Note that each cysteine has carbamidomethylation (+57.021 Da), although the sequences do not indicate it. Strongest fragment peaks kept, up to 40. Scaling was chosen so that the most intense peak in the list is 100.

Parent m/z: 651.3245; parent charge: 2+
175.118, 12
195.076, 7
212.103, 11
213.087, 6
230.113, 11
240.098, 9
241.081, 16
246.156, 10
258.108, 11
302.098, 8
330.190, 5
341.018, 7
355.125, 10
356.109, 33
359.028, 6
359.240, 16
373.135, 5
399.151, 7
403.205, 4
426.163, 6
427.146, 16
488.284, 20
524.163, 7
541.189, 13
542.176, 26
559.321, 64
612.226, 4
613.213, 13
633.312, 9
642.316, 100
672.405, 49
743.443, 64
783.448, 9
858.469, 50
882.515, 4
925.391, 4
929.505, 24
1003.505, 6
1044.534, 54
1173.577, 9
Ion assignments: y1 = 175.118, a2 = 230.113, b2-H2O = 240.098, b2-NH3 = 241.081, y2 = 246.156, b2 = 258.108, int(DAD) = 302.098, b3-H2O = 355.125, b3-NH3 = 356.109, y3 = 359.240, b3 = 373.135, b4-H2O = 426.163, b4-NH3 = 427.146, y4 = 488.284, b5-H2O = 541.189, b5-NH3 = 542.176, y5 = 559.321, b6-H2O = 612.226, b6-NH3 = 613.213, precursor-H2O++ = 642.316, y6 = 672.405, y7 = 743.443, y8 = 858.469, b9-H2O = 925.391, y9 = 929.505, y10 = 1044.534, y11 = 1173.577
Proposed sequence: QEDADALAEIAR - 0.90
Mods: none; Elemental formula: C53H88N16O22; Calculated mass: 1300.6259 Da; Explained intensity: 88%; Bonds covered: 11 of 11; Protein match: 4-hydroxy-3-methylbut-2-en-1-yl diphosphate synthase (flavodoxin) (ispG, P9WKG3); Species: Mycobacterium tuberculosis; Precursor neutral mass: 1300.634 Da; Residues whose order the peaks leave open: none

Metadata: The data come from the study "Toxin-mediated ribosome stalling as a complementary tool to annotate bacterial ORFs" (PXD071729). Sampled organism(s): Mycobacterium tuberculosis H37Rv. The protease used was trypsin. Acquisition was done on Orbitrap Eclipse.